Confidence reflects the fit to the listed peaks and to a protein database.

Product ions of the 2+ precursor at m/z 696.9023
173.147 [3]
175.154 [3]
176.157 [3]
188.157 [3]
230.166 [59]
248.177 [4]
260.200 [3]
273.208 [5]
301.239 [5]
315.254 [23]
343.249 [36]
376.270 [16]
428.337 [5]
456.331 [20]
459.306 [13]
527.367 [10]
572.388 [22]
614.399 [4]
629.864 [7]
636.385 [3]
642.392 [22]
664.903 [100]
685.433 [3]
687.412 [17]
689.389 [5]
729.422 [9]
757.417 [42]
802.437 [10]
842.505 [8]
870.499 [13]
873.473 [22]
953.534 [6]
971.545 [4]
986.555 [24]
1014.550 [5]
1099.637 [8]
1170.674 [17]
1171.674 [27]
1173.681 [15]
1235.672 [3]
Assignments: 376.270 is y1 +K(+229.16), 636.385 is y3 +LM(+15.99), 343.249 is b1 +(+229.16)-I, 456.331 is b2 +I, 527.367 is b3 +A, 642.392 is b4 +D, 757.417 is b5 +D, 870.499 is b6 +L, 459.306 is y2-CH4SO, 572.388 is y3-CH4SO, 687.412 is y4-CH4SO, 802.437 is y5-CH4SO, 873.473 is y6-CH4SO, 986.555 is y7-CH4SO, 953.534 is b7-CH4SO, 315.254 is a1, 428.337 is a2, 614.399 is a4, 729.422 is a5, 842.505 is a6, 664.903 is precursor-CH4SO++, 230.166 is intact tag
Rank 1: (+229.16)-IIADDLM(+15.99)K(+229.16)
How sure: 99%
PTMs: a TMT 6/10/11-plex tag on the N-terminus, oxidation on M7 and a TMT 6/10/11-plex tag on K8; Molecular formula: C56[13C]8H111N11[15N]2O18S; Bond coverage: 7 of 7; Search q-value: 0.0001; Protein: Adenylate cyclase type 9 (Adcy9, P51830); Neutral mass: 1391.790 Da; Order taken from the database: none

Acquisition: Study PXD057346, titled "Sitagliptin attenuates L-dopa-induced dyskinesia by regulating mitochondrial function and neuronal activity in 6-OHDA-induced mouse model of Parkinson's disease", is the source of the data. Biological source: Mus musculus. Sample conditions: run type: fraction series; material: striatum; mixed conditions: vehicle + L-dopa and sitagliptin + L-dopa; fraction: fraction 01. Protease for the digest: trypsin. Fragment spectra were generated by HCD and measured on Orbitrap Exploris 240.